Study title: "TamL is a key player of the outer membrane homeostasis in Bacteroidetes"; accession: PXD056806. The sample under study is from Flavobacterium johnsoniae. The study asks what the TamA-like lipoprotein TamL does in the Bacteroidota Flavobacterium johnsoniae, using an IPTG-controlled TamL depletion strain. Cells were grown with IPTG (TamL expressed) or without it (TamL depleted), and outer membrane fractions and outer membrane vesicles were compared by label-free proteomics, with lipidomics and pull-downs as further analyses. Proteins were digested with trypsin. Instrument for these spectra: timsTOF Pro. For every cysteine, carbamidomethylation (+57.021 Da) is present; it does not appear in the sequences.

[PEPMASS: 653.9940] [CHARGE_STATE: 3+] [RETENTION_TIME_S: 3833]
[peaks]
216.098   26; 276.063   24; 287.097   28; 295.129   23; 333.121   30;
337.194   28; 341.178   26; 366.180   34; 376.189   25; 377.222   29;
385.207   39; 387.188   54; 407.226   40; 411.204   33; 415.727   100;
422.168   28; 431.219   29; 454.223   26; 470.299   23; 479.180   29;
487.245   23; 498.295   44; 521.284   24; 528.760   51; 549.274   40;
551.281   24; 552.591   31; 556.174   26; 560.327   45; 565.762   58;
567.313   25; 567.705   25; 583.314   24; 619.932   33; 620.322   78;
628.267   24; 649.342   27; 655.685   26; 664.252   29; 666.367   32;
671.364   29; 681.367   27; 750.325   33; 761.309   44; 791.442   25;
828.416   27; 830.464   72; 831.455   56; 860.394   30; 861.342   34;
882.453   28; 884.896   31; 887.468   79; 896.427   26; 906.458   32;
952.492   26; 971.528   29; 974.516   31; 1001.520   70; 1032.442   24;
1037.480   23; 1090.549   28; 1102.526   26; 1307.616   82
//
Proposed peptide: VVADISCDVNGPIACTIR
Probability correct: 0.90
Mods: only the fixed ones; Calculated monoisotopic mass: 1958.9554 Da; Error: +2.4 ppm; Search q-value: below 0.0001; From protein: Saccharopine dehydrogenase [NAD(+), L-lysine-forming] (SAMN05444388_102345, A0A1M5J264); Protein positions: 290-307; Species: Flavobacterium johnsoniae; Order not fixed by the main ion series: V1-D4, S6-D8, P12-I13, C15-R18
Ion assignments: 549.274 y4, 620.322 y5, 830.464 y7, 415.727 y7^2+, 887.468 y8, 1001.520 y9, 385.207 b4, 498.295 b5, 860.394 b8, 407.226 y7-NH3^2+, 567.313 b6-H2O, 470.299 a5, 333.121 int(ACT), 387.188 int(ADIS)